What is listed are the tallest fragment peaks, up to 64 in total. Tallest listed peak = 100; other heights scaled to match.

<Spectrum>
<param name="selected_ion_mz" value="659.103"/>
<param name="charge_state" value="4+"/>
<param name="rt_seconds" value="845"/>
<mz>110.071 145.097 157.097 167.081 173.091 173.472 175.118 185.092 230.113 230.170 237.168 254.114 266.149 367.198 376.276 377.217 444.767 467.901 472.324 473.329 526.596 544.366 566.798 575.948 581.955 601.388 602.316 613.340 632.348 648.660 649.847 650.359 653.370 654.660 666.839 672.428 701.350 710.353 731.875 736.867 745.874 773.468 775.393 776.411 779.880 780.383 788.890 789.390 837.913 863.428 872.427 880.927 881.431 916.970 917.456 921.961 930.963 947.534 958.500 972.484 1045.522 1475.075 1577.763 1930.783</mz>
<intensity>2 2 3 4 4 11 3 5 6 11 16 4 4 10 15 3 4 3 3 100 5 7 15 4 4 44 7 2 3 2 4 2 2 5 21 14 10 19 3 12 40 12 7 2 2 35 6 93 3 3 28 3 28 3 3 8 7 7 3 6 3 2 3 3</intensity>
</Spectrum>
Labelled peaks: internal TA-28 145.097; internal SP-28 157.097; internal SP-18 167.081; internal TA 173.091; internal SP 185.092; internal TAG 230.113; cleaved tag 230.170; y2^2+ 237.168; y1 376.276; b4^2+ 444.767; y2 473.329; y3 544.366; b6^2+ 566.798; y4 601.388; b7^2+ 602.316; b8^2+ 666.839; y5 672.428; b9-18^2+ 701.350; b9^2+ 710.353; b10-18^2+ 736.867; b10^2+ 745.874; y6 773.468; b11-18^2+ 780.383; b11^2+ 789.390; b12^2+ 837.913; b13-18^2+ 872.427; b13^2+ 881.431; b14-18^2+ 921.961; b14^2+ 930.963; b15-18^2+ 972.484; b17^2+ 1045.522; b11 1577.763
Leading candidate: [TMT6plex]-DAK[TMT6plex]DEDAESASPSVTAGAPK[TMT6plex], very high, 99%
Modified residues: a TMT 6/10/11-plex tag on the N-terminus, a TMT 6/10/11-plex tag on K3 and a TMT 6/10/11-plex tag on K20 | Monoisotopic mass: 2632.3800 Da | Matched intensity: 82% | From protein: 1,3-beta-glucan synthase (CHLRE_13g574900v5, A0A2K3CZX6) | Location: 2029-2048 | Organism: Chlamydomonas reinhardtii | Observed mass: 2632.383 Da | Order taken from the database: D1-D4, E5-D6

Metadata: The sample was prepared from Chlamydomonas reinhardtii. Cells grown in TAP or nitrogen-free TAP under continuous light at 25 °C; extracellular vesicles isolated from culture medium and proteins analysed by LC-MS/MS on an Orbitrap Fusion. Sample details: material: extracellular vesicles from culture medium. Proteolysis: trypsin. MS2 spectra: HCD, acquired on Orbitrap Fusion.